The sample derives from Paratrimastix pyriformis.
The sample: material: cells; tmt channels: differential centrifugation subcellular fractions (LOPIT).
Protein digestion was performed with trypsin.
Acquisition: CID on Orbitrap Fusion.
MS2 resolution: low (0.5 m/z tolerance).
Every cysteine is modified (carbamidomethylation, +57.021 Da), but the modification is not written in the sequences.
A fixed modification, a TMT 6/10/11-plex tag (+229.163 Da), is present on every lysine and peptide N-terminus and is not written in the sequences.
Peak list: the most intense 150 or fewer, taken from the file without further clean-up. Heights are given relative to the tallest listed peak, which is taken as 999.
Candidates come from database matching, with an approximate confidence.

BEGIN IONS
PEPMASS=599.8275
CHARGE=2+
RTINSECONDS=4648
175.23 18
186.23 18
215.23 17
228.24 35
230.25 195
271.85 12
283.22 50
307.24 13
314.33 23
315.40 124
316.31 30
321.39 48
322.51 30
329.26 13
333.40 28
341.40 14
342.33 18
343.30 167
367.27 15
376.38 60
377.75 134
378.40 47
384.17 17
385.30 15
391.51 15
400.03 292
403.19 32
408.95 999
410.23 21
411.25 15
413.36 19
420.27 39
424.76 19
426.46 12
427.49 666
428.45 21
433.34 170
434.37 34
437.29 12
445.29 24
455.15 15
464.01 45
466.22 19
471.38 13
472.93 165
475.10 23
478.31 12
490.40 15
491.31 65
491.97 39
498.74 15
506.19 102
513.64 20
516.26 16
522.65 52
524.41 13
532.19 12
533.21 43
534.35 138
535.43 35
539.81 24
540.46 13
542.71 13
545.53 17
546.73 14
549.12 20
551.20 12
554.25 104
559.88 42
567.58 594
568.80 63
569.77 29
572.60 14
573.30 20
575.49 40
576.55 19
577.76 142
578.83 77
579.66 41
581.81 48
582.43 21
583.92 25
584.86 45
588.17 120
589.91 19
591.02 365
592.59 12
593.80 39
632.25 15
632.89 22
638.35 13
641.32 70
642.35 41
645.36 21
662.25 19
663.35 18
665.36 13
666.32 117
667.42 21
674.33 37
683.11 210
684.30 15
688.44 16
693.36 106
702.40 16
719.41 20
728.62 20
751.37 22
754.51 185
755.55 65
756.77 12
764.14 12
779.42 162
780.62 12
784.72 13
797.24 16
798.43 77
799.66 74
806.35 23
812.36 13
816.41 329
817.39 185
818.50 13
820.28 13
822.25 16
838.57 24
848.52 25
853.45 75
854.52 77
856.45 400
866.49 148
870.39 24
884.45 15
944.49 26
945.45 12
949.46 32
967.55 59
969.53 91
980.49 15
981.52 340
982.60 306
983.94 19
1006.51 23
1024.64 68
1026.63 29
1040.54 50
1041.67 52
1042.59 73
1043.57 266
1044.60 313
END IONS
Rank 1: IYCLSTGR
Chance of being right: 0.99
Mods: only the fixed ones | Chemical formula: C49[13C]4H88N13[15N]O15S | Precursor error: +2.1 ppm | Share of listed intensity explained: 18% | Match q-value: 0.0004 | From protein: Nucleolar protein 10 (PAPYR_9278, A0ABQ8UDI8) | Residues: 3-10 | Species: Paratrimastix pyriformis | Residues whose order the peaks leave open: none
Assigned peaks:
- y(3), 333.40
- y(4), 420.27
- y(6), 693.36
- y(7), 856.45
- b(1), 343.30
- b(2), 506.19
- b(3), 666.32
- b(4), 779.42
- b(5), 866.49
- b(6), 967.55
- b(7), 1024.64
- y(4)-NH3, 403.19
- b(5)-H2O, 848.52
- b(6)-H2O, 949.46
- b(7)-H2O, 1006.51
- a(1), 315.40
- parent-H2O++, 591.02
- b(3) isotope, 667.42
- b(4) isotope, 780.62